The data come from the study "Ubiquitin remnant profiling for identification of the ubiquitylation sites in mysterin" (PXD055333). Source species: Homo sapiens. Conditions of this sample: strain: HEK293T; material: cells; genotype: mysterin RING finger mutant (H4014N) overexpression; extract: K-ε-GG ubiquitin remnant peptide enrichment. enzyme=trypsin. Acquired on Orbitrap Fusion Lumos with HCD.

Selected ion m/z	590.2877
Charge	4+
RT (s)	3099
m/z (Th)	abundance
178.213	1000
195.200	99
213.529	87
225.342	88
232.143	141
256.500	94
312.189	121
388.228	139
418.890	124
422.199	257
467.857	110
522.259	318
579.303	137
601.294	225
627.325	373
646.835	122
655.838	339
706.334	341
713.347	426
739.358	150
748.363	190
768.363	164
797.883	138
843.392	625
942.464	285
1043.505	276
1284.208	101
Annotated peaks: 232.143 -> y2+ +GR, 388.228 -> y4+ +GV, 706.334 -> y7+ +C[+57.0215]SA, 843.392 -> y8+ +H, 422.199 -> y8++, 942.464 -> y9+ +V, 1043.505 -> y10+ +T, 522.259 -> y10++, 627.325 -> y12++ +PI, 655.838 -> y13++ +G, 713.347 -> y14++ +D, 601.294 -> b4+, 748.363 -> b5+ +F, 646.835 -> y13-H2O++, 768.363 -> y15-H2O++
Rank 1: TK[+114.0429]EQFGQDGPITVHC[+57.0215]SAGVGR
P(correct): 0.99
Backbone bonds with an ion: 11 of 20
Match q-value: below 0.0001
Protein: Receptor-type tyrosine-protein phosphatase F (PTPRF, P10586)
Protein positions: 1825-1845
Taxon: Homo sapiens
Measured neutral mass: 2357.122 Da
Order not shown by the fragments: T1-Q4, G6-Q7, P10-I11, C15-A17, G18-V19, G20-R21